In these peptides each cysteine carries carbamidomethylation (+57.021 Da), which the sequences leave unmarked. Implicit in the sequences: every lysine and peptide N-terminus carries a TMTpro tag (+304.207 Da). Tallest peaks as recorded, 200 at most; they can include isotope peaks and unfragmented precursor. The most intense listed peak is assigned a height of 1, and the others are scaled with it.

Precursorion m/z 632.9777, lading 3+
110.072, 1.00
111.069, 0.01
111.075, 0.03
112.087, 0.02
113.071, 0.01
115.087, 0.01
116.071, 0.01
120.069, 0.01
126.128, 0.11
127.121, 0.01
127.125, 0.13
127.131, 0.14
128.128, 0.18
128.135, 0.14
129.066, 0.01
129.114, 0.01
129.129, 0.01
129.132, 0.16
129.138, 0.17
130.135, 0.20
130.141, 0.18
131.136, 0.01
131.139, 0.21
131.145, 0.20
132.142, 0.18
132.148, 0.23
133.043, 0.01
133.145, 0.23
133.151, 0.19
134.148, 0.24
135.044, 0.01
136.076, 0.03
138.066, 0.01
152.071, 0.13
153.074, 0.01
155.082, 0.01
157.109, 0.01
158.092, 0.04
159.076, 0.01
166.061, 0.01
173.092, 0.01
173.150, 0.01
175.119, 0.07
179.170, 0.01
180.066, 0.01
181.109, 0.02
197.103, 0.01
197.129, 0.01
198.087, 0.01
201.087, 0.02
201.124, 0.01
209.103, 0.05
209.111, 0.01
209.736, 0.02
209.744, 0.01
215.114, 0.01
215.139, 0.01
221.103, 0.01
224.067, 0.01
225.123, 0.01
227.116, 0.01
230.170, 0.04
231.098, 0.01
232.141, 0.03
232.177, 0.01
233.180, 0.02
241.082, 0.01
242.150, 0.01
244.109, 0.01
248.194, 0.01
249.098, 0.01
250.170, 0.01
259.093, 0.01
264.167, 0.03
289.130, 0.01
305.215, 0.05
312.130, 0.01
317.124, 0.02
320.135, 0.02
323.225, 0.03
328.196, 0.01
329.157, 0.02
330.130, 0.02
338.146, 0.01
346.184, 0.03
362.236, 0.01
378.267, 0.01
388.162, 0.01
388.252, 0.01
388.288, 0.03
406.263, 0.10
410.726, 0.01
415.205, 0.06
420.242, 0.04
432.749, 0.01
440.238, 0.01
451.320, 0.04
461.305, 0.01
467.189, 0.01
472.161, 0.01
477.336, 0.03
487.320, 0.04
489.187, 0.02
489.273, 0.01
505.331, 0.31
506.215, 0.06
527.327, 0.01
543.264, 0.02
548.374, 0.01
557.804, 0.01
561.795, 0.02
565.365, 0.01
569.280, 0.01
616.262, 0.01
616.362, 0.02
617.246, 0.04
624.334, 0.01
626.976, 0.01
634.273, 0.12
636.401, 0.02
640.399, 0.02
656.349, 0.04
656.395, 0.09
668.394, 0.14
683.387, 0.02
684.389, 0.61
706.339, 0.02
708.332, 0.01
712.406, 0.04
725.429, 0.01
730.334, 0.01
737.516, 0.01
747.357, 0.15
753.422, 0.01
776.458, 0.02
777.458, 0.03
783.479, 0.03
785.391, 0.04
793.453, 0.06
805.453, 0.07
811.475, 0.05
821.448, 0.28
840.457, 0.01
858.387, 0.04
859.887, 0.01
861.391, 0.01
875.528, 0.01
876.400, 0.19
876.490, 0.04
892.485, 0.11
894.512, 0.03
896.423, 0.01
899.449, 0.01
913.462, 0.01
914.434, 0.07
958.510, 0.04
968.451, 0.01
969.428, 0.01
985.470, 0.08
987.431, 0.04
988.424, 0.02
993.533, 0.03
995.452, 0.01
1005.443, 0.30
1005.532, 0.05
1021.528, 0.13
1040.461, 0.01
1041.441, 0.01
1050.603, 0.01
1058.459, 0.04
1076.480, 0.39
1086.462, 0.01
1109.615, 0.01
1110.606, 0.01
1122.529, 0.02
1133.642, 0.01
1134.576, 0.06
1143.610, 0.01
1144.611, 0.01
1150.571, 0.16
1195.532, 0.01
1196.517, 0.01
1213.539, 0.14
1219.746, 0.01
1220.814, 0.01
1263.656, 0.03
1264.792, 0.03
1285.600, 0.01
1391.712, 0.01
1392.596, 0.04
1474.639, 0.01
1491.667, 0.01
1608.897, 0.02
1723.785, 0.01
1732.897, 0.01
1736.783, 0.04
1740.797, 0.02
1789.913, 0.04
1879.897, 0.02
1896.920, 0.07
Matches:
- TVYH[Oxidation]AEEIQCNGR, probability 0.50
Measured neutral mass: 1895.911 Da
Identified fragments: immonium H = 110.072, immonium H 13C = 111.075, immonium R-NH3 = 112.087, tag reporter = 126.128, tag reporter = 127.121, tag reporter = 127.125, tag reporter = 127.131, tag reporter = 128.128, tag reporter = 128.135, immonium R = 129.114, tag reporter = 129.129, tag reporter = 129.132, tag reporter = 129.138, tag reporter = 130.135, tag reporter = 130.141, tag reporter = 131.136, tag reporter = 131.139, tag reporter = 131.145, tag reporter = 132.142, tag reporter = 132.148, immonium C(cam) = 133.043, tag reporter = 133.145, tag reporter = 133.151, tag reporter = 134.148, immonium Y = 136.076, y1-H2O = 157.109, y1-NH3 = 158.092, internal-AE-CO = 173.092, y1 = 175.119, internal-AE = 201.087, y2-NH3 = 215.114, internal-EE-CO = 231.098, y2 = 232.141, internal-EE-H2O = 241.082, internal-IQ = 242.150, internal-EE = 259.093, internal-YH[Oxidation]-CO = 289.130, whole tag = 305.215, internal-YH[Oxidation] = 317.124, y3-NH3 = 329.157, internal-AEE = 330.130, y3 = 346.184, a1 = 378.267, internal-YH[Oxidation]A = 388.162, b1 = 406.263, a2 = 477.336, b2-H2O = 487.320, y4-NH3 = 489.187, b2 = 505.331, y4 = 506.215, y5-NH3 = 617.246, precursor-H2O^3+ = 626.976, a3 = 640.399, b3 = 668.394, y6-NH3 = 730.334, y6 = 747.357, a4 = 793.453, b4 = 821.448, y7-H2O = 858.387, y7 = 876.400, b5 = 892.485, y8-H2O = 987.431, a6 = 993.533, y8 = 1005.443, b6 = 1021.528, y9 = 1076.480, b7 = 1150.571, b8 = 1263.656, b9 = 1391.712, y11 = 1392.596, y12-NH3 = 1474.639, y12 = 1491.667, precursor = 1896.920

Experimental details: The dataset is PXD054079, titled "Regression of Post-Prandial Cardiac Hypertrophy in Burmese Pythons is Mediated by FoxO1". Organism of origin: Python bivittatus. The protein sample was treated with trypsin for digestion. Data were collected on Q Exactive HF-X. These are deconvoluted peaks, so an ion of higher charge, the precursor included, can appear at its 1+ m/z.